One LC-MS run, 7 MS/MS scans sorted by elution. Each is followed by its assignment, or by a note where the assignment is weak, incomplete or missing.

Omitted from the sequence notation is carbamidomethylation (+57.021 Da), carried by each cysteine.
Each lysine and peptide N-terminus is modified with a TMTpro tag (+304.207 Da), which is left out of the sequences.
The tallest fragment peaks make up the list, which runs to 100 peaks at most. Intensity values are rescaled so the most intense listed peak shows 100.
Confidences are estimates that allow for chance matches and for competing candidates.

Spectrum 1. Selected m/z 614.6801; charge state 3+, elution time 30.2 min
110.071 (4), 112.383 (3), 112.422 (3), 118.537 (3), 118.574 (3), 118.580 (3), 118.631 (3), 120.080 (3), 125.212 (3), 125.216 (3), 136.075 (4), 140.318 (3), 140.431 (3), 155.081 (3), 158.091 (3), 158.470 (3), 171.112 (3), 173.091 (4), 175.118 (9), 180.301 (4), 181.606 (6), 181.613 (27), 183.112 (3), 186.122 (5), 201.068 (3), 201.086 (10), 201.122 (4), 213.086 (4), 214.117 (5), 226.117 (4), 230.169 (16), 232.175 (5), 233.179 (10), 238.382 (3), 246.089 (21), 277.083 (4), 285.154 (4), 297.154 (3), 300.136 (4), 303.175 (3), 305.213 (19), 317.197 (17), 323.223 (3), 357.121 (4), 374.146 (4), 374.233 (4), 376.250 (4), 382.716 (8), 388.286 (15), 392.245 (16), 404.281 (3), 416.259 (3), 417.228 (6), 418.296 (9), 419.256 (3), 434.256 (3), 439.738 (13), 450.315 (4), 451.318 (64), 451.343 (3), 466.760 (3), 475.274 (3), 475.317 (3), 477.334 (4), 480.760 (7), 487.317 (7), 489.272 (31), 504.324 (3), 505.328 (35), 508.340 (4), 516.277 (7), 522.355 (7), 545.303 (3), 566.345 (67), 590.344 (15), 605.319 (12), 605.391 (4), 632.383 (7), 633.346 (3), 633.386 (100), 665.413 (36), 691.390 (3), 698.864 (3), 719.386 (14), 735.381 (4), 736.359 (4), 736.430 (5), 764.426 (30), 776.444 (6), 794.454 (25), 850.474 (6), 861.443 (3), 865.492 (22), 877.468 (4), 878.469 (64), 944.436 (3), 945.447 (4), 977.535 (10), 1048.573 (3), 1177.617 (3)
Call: SIQMNVAEVDK
Confidence: 0.99
Modifications: only the fixed ones
Chemical formula: C67[13C]14H138N16[15N]4O25S
Monoisotopic mass: 1841.0214 Da
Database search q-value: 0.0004
Cleavage: one end was not made by the enzyme
Identified fragments:
171.112	int(VA)
173.091	int(AE-CO)
186.122	int(NV-CO)
201.086	int(AE)
214.117	int(NV)
246.089	int(MN)
285.154	int(NVA)
305.213	intact tag
374.146	int(QMN)
392.245	b1
451.318	y1
477.334	a2
487.317	b2-H2O
505.328	b2
566.345	y2
605.319	y8^2
605.391	a3
633.386	b3
665.413	y3
736.430	a4
764.426	b4
776.444	y4-H2O
794.454	y4
850.474	a5
861.443	b5-NH3
865.492	y5
878.469	b5
977.535	b6
1048.573	b7
1177.617	b8

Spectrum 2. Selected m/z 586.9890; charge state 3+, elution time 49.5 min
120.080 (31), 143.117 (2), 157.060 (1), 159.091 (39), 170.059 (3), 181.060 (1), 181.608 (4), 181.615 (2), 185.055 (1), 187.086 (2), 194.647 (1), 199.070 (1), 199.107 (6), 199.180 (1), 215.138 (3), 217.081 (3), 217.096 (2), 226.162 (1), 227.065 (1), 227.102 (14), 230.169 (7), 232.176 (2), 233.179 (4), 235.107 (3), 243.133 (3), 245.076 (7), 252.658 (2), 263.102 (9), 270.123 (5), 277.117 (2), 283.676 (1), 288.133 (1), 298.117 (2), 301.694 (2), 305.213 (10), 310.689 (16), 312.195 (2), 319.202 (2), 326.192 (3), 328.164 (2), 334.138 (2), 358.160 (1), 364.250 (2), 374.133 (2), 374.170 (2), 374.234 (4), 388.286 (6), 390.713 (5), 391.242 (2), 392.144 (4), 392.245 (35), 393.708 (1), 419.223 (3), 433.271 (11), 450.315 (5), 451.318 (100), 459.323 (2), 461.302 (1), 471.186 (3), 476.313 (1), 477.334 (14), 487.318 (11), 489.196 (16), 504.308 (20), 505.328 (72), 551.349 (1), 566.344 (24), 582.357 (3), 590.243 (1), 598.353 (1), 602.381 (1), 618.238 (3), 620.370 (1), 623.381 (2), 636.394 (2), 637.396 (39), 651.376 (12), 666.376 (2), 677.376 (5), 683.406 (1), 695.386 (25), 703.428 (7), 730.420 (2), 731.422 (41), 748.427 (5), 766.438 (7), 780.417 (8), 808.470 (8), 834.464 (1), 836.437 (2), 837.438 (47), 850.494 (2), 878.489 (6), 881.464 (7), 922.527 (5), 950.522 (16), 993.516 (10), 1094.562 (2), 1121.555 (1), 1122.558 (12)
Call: SIPEFDEWK
Confidence: 0.99
Modifications: only the fixed ones
Chemical formula: C70[13C]14H125N13[15N]4O23
Monoisotopic mass: 1757.9485 Da
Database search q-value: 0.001
Cleavage: one end was not made by the enzyme
Identified fragments:
120.080	Imm-F
159.091	Imm-W
199.107	int(PE-CO)
217.081	int(DE-CO)
226.162	y1^2
227.065	int(DE-H2O)
227.102	int(PE)
235.107	int(FD-CO)
245.076	int(DE)
263.102	int(FD)
277.117	int(EF)
305.213	intact tag
310.689	y2-NH3^2
319.202	y2^2
364.250	a1
374.133	int(EFD-H2O)
374.170	int(PEF)
392.144	int(EFD)
392.245	b1
451.318	y1
477.334	a2
487.318	b2-H2O
489.196	int(PEFD)
505.328	b2
602.381	b3
618.238	int(PEFDE)
620.370	y2-NH3
637.396	y2
703.428	a4
731.422	b4
748.427	y3-H2O
766.438	y3
850.494	a5
878.489	b5
881.464	y4
993.516	b6
1094.562	a7
1122.558	b7

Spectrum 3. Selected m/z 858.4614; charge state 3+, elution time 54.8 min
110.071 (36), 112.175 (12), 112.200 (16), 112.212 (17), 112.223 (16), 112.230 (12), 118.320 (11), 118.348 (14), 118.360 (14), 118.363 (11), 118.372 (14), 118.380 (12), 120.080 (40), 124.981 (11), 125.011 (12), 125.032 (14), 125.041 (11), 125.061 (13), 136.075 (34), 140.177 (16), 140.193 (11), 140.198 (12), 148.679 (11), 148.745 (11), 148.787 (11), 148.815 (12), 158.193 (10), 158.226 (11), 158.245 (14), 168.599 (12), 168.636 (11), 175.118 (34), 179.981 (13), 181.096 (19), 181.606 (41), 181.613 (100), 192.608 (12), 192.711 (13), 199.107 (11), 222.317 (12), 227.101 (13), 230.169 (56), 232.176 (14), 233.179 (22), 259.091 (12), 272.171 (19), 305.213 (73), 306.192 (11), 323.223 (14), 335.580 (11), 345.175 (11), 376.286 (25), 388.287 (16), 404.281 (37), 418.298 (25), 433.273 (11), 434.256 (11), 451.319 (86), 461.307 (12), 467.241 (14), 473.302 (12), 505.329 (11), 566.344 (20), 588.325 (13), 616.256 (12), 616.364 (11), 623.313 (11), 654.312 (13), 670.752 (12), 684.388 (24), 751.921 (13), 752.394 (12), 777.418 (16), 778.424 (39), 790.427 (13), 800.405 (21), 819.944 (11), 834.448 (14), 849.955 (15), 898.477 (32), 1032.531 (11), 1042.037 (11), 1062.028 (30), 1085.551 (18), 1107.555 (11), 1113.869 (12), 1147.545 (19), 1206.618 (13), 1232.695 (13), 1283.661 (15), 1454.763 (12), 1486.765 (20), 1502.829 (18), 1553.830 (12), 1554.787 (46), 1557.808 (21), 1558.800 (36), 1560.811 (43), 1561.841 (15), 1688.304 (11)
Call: unassigned

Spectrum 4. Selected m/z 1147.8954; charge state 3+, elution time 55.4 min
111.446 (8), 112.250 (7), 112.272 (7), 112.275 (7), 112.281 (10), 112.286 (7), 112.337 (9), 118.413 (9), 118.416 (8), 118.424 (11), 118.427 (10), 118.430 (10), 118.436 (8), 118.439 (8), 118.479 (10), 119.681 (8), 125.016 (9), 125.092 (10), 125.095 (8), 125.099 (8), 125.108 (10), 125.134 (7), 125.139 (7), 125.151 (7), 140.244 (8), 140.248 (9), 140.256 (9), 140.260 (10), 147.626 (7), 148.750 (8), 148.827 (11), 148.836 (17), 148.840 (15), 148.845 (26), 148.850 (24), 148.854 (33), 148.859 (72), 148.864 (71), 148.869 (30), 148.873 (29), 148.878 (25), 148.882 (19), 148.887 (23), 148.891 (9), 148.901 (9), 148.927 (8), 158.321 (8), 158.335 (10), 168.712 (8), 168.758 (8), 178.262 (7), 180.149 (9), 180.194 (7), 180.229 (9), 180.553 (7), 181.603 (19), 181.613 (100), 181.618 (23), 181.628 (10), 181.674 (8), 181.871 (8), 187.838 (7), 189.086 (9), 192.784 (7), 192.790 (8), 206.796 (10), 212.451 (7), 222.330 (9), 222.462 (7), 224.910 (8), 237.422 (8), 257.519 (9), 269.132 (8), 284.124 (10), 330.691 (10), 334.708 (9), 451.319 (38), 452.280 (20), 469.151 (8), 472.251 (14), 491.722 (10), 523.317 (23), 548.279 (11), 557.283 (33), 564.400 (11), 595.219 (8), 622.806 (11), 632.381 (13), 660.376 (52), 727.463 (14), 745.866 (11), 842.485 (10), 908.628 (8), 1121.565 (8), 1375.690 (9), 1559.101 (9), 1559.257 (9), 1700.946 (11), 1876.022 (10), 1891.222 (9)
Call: FAHPADSTMIDTSDNTVTVCMDYIK via the M+1 peak
Confidence: 0.90
Modifications: only the fixed ones
Chemical formula: C136[13C]14H236N32[15N]4O49S3
Monoisotopic mass: 3439.6595 Da
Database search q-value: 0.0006
Identified fragments:
330.691	b3^2
451.319	y1
452.280	b1
472.251	b6^2
523.317	b2
557.283	b8-H2O^2
564.400	y2
622.806	b9-H2O^2
632.381	a3
660.376	b3
727.463	y3
745.866	b11^2
842.485	y4
1375.690	b10

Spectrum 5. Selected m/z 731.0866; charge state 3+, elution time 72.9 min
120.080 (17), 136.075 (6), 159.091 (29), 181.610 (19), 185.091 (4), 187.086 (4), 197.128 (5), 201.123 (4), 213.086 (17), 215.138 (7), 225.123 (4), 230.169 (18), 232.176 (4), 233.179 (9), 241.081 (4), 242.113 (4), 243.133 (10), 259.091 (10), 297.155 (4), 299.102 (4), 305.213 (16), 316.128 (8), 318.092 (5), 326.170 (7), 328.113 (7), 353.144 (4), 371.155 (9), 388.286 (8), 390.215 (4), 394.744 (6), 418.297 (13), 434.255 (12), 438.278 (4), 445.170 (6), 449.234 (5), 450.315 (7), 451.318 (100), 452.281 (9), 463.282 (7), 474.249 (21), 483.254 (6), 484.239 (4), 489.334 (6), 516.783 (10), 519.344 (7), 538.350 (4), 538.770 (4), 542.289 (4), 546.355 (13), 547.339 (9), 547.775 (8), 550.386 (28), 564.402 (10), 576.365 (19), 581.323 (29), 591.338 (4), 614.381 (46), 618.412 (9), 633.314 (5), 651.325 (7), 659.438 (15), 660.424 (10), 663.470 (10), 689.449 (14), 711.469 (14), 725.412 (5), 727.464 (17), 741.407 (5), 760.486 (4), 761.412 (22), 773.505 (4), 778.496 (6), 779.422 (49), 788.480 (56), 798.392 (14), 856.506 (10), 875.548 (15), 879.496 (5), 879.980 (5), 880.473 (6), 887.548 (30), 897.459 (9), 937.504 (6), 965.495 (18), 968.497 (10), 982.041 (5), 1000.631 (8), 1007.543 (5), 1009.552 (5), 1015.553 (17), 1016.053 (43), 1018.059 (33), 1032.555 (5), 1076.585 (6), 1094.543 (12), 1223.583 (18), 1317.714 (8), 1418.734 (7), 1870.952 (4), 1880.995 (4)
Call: not identified

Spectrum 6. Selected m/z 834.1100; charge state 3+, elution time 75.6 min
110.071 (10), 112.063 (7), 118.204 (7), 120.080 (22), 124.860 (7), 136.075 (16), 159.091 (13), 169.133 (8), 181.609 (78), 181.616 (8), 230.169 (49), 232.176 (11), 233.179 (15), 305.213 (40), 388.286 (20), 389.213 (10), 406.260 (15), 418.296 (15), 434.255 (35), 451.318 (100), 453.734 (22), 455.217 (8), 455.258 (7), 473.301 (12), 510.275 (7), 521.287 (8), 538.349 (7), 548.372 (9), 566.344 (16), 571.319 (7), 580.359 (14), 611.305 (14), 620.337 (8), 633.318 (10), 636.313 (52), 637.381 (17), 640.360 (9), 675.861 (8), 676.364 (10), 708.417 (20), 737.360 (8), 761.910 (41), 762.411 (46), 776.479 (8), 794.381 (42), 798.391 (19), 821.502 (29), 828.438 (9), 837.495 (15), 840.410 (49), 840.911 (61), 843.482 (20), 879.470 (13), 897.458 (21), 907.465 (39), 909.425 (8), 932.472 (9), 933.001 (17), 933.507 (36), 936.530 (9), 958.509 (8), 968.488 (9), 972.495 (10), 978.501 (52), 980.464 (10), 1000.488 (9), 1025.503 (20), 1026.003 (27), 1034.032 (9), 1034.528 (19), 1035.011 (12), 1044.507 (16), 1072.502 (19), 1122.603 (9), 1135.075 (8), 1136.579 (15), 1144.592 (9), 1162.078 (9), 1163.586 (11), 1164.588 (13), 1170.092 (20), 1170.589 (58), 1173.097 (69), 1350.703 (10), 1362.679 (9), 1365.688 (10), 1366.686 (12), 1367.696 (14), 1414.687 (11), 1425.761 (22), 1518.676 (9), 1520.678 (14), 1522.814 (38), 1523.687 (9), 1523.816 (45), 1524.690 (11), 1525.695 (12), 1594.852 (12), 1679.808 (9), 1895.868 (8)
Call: ESDTGLAPPALWDLAADK with a sodium ion in place of a proton (+21.982 Da); the site is not settled
Confidence: 0.90
Identified fragments:
159.091	Imm-W
305.213	intact tag
406.260	a1
434.255	b1
451.318	y1
521.287	b2
566.344	y2
620.337	y8-H2O^2
636.313	b3
637.381	y3
708.417	y4
737.360	b4
761.910	y11^2
762.411	y11^2 13C
794.381	b5
821.502	y5
828.438	precursor-NH3^3
879.470	a6
907.465	b6
933.001	y15^2
933.507	y15^2 13C
958.509	y6
978.501	b7
1034.032	y17^2
1034.528	y17^2 13C
1144.592	y7
1425.761	y10
1522.814	y11
1523.816	y11 13C
1679.808	b13

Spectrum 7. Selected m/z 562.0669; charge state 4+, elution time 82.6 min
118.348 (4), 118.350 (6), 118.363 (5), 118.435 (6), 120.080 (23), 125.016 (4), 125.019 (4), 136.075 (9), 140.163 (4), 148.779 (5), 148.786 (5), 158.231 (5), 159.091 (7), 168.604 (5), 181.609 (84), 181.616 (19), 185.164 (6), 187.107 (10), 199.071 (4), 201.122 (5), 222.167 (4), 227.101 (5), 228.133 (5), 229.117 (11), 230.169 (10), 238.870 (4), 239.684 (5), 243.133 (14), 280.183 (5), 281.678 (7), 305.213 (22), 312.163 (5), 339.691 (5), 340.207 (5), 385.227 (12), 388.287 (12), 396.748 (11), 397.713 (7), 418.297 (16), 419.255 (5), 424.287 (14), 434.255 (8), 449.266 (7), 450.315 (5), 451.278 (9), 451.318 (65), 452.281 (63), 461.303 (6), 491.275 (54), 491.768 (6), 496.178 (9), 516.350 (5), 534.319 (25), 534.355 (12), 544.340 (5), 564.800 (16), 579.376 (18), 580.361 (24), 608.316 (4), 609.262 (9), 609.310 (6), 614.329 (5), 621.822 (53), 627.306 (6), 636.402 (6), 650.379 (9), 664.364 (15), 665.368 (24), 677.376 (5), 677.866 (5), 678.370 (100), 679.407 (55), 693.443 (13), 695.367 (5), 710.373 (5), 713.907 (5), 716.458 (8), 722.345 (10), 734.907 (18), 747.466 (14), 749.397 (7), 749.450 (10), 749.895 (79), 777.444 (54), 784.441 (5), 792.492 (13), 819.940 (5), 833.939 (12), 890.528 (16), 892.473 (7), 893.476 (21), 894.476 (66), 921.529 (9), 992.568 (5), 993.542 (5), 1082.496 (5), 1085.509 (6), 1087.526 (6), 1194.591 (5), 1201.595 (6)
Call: FPEVIINFPDPAQK with a sodium ion in place of a proton (+21.982 Da); the site is not settled
Confidence: 0.90
Identified fragments:
120.080	Imm-F
281.678	y2-NH3^2
305.213	intact tag
424.287	a1
451.318	y1
452.281	b1
496.178	int(NFPD[+21.9819])
564.800	y7^2
579.376	y2
621.822	y8^2
650.379	a3
678.370	b3
734.907	y10^2
747.466	y4
749.450	a4
777.444	b4
784.441	y11^2
890.528	b5

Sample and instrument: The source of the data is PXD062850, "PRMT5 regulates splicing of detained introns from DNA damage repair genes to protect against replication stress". Sampled organism(s): Homo sapiens. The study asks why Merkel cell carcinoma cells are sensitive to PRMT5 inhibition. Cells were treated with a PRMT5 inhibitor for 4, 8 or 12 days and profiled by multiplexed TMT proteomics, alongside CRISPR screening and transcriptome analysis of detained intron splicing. Urea lysis, reduction and alkylation, chloroform-methanol precipitation, LysC/trypsin digestion, TMT labelling, basic pH reversed-phase fractionation (96 concatenated to 24, 12 analysed), LC-MS/MS on Orbitrap Eclipse. Sample details: material: Merkel cell carcinoma cells. Digest: trypsin. The instrument in this experiment was Orbitrap Eclipse; ions were fragmented by HCD.